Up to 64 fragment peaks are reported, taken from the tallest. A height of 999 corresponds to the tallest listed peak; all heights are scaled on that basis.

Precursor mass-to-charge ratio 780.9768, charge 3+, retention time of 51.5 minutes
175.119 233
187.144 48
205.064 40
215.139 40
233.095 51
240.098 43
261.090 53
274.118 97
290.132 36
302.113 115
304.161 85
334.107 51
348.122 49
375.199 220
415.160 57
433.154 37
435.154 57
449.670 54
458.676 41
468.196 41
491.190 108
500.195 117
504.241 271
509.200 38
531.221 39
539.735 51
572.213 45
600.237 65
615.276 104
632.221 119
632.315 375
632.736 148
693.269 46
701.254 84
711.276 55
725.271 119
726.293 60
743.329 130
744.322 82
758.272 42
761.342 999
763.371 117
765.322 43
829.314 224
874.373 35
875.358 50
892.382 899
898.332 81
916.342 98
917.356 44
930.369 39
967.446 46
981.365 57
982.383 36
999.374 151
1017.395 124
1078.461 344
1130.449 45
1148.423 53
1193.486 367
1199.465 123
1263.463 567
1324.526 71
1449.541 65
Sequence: M[Oxidation]GETHEGASTMDWMEQEAER (0.99)
Modifications: oxidation on M1
Formula: C93H141N27O38S3
Precursor error: -0.3 ppm
Backbone bonds with an ion: 17 of 19
Source protein: Elongation factor G (fusA, A1B023)
Residues: 40-59
Protein's organism: Paracoccus denitrificans
Neutral mass: 2339.909 Da
Order taken from the database: M1-G2, E15-Q16
Peak assignments:
m/z 175.12: y1
m/z 205.06: b2
m/z 233.10: TM internal
m/z 261.09: ME internal
m/z 274.12: DW-CO internal
m/z 302.11: DW internal
m/z 304.16: y2
m/z 334.11: b3
m/z 348.12: TMD internal
m/z 375.20: y3
m/z 415.16: b8 2+
m/z 433.15: MDW internal
m/z 435.15: b4
m/z 449.67: b9-H2O 2+
m/z 458.68: b9 2+
m/z 500.20: b10-H2O 2+
m/z 504.24: y4
m/z 509.20: b10 2+
m/z 531.22: y8-NH3 2+
m/z 539.74: y8 2+
m/z 572.21: b5
m/z 615.28: y5-NH3
m/z 701.25: b6
m/z 725.27: b13 2+
m/z 743.33: y6-H2O
m/z 744.32: y6-NH3
m/z 758.27: b7
m/z 761.34: y6
m/z 829.31: b8
m/z 874.37: y7-H2O
m/z 875.36: y7-NH3
m/z 892.38: y7
m/z 898.33: b9-H2O
m/z 916.34: b9
m/z 999.37: b10-H2O
m/z 1017.40: b10
m/z 1078.46: y8
m/z 1193.49: y9
m/z 1199.47: b12-CH4SO
m/z 1263.46: b12
m/z 1324.53: y10
m/z 1449.54: b13

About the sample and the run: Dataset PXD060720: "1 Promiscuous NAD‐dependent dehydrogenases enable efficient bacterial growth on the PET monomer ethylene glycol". Taxonomy: Paracoccus denitrificans SD1. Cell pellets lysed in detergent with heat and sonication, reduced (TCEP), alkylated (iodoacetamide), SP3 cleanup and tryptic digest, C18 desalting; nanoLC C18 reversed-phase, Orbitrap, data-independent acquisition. Recorded for this sample: material: cells. Cleaved with trypsin. Peptides were fragmented with HCD and the spectra were recorded on Orbitrap Exploris 480.